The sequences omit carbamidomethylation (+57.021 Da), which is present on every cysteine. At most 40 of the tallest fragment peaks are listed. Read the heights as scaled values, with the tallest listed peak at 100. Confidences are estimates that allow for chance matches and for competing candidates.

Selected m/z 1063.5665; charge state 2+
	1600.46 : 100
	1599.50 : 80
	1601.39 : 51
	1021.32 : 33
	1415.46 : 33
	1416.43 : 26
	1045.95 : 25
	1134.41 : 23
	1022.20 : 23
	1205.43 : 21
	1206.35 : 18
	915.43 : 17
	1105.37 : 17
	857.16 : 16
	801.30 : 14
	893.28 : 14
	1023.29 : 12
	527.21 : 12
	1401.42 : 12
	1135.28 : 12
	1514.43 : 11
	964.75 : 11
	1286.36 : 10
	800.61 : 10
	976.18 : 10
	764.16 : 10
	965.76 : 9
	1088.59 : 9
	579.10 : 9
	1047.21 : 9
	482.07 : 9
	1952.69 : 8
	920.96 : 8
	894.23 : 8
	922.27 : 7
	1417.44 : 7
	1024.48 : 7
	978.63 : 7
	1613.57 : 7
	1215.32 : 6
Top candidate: IGENLPSPLAIQENAYGLAR (prob. 99%)
Mods: none
Molecular formula: C94H152N26O30
Calculated mass: 2125.1168 Da
Error: +0.8 ppm
Share of listed intensity explained: 53%
Bonds covered: 10 of 19
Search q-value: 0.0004
Protein: Fructose-bisphosphate aldolase (KP509_13G046200, A0A8T2TD91)
Organism: Ceratopteris richardii
Measured neutral mass: 2125.118 Da
Residues the ladder does not order: I1-G2, E3-N4, P6-S7, P8-L9, N14-A15, Y16-R20
Peak identities:
579.10	y5
764.16	y7
893.28	y8
1021.32	y9
1134.41	y10
1205.43	y11
1415.46	y13
1599.50	y15
800.61	y15^2+
857.16	y16^2+
978.63	y18^2+
527.21	b5
1105.37	b11
1088.59	b11-NH3
1215.32	b12-H2O
894.23	y8 13C
1022.20	y9 13C
1135.28	y10 13C
1206.35	y11 13C
1416.43	y13 13C

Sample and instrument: Material from Ceratopteris richardii was analysed. Recorded for this sample: run type: fraction series; material: frond extract; extract: native extract, size exclusion chromatography. Digestion was done with trypsin. Tandem mass spectra were obtained on Orbitrap Fusion. Fragment tolerance: 0.5 m/z.